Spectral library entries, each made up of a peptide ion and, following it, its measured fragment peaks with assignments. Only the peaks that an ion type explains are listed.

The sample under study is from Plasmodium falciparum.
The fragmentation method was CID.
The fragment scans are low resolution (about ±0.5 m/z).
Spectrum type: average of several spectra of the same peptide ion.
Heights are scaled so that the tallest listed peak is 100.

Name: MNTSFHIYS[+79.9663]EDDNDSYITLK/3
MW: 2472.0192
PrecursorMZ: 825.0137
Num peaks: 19
361.36 11 y3
474.38 4 y4
724.55 13 y6
725.66 6 y6+i
760.68 13 b12(2+)
768.95 10 b13-H3PO4(2+)
773.17 12 y13-H3PO4(2+)
781.12 39 y19(3+)
792.54 100 precursor-H3PO4(3+)
839.61 10 y7
953.68 10 y8
954.81 6 y8+i
994.56 8 b8
995.48 5 b8+i
1056.92 10 b17(2+)
1065.85 18 y18-H3PO4(2+)
1068.64 7 y9
1069.65 4 y9+i
1114.82 27 y18(2+)
ID confidence: fairly confident, 95%

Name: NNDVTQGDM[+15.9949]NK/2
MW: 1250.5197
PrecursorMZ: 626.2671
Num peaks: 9
655.32 8 b6-NH3
708.31 28 y6
809.37 100 y7
810.36 34 y7+i
908.38 24 y8
974.36 3 b9-NH3
1023.36 20 y9
1024.43 10 y9+i
1105.34 4 b10
ID confidence: confident, 99%